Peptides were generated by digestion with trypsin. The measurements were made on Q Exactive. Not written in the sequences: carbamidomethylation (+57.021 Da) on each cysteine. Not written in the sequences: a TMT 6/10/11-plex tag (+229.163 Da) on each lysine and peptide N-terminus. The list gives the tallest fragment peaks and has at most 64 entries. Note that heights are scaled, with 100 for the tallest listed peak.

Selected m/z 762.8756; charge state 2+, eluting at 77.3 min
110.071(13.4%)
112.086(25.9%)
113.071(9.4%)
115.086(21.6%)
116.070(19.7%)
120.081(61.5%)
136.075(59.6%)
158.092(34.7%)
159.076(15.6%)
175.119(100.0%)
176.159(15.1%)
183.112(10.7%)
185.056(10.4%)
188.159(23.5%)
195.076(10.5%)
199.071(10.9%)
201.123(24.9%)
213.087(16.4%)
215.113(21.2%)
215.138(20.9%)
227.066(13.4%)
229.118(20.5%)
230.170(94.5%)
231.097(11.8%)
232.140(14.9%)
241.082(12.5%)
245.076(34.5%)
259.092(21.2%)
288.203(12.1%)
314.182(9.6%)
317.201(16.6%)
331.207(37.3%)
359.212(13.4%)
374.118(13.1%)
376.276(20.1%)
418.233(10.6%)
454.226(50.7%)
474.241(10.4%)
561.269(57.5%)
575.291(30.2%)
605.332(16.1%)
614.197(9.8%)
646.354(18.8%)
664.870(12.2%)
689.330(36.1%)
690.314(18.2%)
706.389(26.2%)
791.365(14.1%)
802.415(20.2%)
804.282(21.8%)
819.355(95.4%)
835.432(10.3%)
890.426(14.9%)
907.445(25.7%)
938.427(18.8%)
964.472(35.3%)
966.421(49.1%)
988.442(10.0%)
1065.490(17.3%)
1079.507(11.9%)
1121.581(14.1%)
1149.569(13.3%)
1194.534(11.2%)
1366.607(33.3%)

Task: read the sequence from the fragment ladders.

The precursor is at m/z 762.8756, its charge is 2+, and its neutral mass is 1523.737 Da.

In the y series, reading runs from the C-terminus and begins at water plus a proton (19.018):
y1 175.119: +156.101 = R
y2 232.140: +57.021 = G
y3 331.207: +99.067 = V
y ion 706.389: +375.182 = unidentified residues
y ion 835.432: +129.043 = E
y ion 964.472: +129.040 = E
y ion 1079.507: +115.035 = possibly D
Subtracting the last y ion from MH+: 445.24 = a mass that would fit D + T, or E + S, after taking off the terminal +229.16

The b series is read from the N-terminus and starts from a proton (1.007):
b1 317.201: +316.194 = S with the terminal +229.16
b3 561.269: +244.068 = a mass that would fit D + E
b4 690.314: +129.045 = E
b5 819.355: +129.041 = E
b6 966.421: +147.066 = F
b7 1065.490: +99.069 = V
b8 1194.534: +129.044 = E
Step from the last b ion to MH+ less water: 312.20 = possibly R + R

From b 317.201, y 1079.507 and the neutral mass: 129.04 = E

Together the steps give SE[115.035]EEFVEVGR, with each open stretch written as its mass.

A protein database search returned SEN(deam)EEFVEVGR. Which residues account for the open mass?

- N(deam): calculated 115.027, observed 115.035
Its calculated mass is 1523.731 Da, and the precursor gives 1523.737.

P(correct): 0.99
Assignments:
y1: 175.12
y2: 232.14
y3: 331.21
y6: 706.39
y7: 835.43
y8: 964.47
y9: 1079.51
b1: 317.20
b3: 561.27
b4: 690.31
b5: 819.36
b6: 966.42
b7: 1065.49
b8: 1194.53
y1-NH3: 158.09
y2-NH3: 215.11
y3-NH3: 314.18
a5: 791.37
a6: 938.43
internal-EN(deam)E: 374.12
R-NH3 immonium: 112.09
F immonium: 120.08
intact tag: 230.17